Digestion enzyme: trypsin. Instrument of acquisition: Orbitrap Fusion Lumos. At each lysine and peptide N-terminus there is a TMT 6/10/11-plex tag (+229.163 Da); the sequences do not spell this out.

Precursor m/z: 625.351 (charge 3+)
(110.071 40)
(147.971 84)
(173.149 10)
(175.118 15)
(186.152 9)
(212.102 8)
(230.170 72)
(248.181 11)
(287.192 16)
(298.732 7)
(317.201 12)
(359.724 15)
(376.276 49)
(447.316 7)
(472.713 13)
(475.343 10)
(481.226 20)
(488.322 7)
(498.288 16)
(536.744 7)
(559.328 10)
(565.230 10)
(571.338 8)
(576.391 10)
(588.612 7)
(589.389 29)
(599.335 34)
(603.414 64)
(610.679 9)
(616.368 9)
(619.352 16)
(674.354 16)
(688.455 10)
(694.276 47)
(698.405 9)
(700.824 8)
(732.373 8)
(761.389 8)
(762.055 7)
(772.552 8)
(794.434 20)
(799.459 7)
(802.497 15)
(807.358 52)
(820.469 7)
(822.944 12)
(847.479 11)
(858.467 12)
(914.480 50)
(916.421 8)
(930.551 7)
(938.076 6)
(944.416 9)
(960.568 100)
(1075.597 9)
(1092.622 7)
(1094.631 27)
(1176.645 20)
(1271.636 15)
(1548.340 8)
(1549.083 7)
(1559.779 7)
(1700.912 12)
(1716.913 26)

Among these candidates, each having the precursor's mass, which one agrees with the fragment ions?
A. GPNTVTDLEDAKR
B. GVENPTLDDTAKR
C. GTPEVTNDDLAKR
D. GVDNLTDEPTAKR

The answer is A. In terms of matched b and y ions, the counts are 15 for A, 5 for B, 5 for C and 6 for D.

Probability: 0.99
What each peak is: y1 at 175.118 | whole tag at 230.170 | b1 at 287.192 | y4++ at 359.724 | b3 at 498.288 | a4 at 571.338 | b4 at 599.335 | y3 at 603.414 | precursor-H2O+++ at 619.352 | b5 at 698.405 | y12++ at 794.434 | b6 at 799.459 | y5 at 847.479 | b7 at 914.480 | y6 at 960.568 | y7 at 1075.597 | y8 at 1176.645 | b10 at 1271.636